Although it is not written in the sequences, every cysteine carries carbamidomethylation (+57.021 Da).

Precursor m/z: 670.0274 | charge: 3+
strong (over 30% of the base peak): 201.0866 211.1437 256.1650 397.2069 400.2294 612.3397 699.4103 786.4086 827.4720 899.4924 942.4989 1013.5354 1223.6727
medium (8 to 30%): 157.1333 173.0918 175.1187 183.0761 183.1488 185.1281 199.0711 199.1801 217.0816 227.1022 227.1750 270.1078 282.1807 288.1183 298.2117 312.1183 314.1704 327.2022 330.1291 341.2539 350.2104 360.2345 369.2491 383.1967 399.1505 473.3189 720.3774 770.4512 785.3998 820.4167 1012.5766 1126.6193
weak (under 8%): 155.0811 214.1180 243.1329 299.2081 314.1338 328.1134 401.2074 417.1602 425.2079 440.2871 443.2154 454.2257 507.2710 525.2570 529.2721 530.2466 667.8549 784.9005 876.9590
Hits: {"AALLAESEPLADGAPEIGKR": "very high"}
Chemical formula: C87H146N24O30
Measured neutral mass: 2007.060 Da
Peak assignments:
m/z 175.1187: y1
m/z 360.2345: y3
m/z 473.3189: y4
m/z 699.4103: y6
m/z 350.2104: y6(2+)
m/z 770.4512: y7
m/z 827.4720: y8
m/z 942.4989: y9
m/z 1013.5354: y10
m/z 507.2710: y10(2+)
m/z 1126.6193: y11
m/z 1223.6727: y12
m/z 612.3397: y12(2+)
m/z 720.3774: y14(2+)
m/z 784.9005: y15(2+)
m/z 820.4167: y16(2+)
m/z 876.9590: y17(2+)
m/z 256.1650: b3
m/z 369.2491: b4
m/z 440.2871: b5
m/z 785.3998: b8
m/z 667.8549: y13-H2O(2+)
m/z 341.2539: a4
m/z 157.1333: int(AL-CO)
m/z 173.0918: int(AE-CO)
m/z 183.0761: int(AE-H2O)
m/z 183.1488: int(PL-CO)
m/z 185.1281: int(AL)
m/z 199.0711: int(ES-H2O)
m/z 199.1801: int(LL-CO)
m/z 201.0866: int(AE)
m/z 211.1437: int(PL)
m/z 217.0816: int(ES)
m/z 227.1022: int(EP)
m/z 227.1750: int(LL)
m/z 243.1329: int(EI)
m/z 270.1078: int(AES-H2O)
m/z 282.1807: int(PLA)
m/z 288.1183: int(AES)
m/z 298.2117: int(ALL)
m/z 299.2081: int(IGK)
m/z 314.1338: int(SEP)
m/z 314.1704: int(LAE)
m/z 397.2069: int(PLAD)
m/z 417.1602: int(AESE)
m/z 454.2257: int(PLADG)

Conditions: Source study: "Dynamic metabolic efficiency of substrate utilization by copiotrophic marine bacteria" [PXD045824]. Species in the dataset: Alteromonas macleodii and Ruegeria pomeroyi DSS-3. The sample: strain: DSS-3; material: cells; medium: acetate. Proteins were subjected to digestion with trypsin. The peptides were measured on Orbitrap Fusion.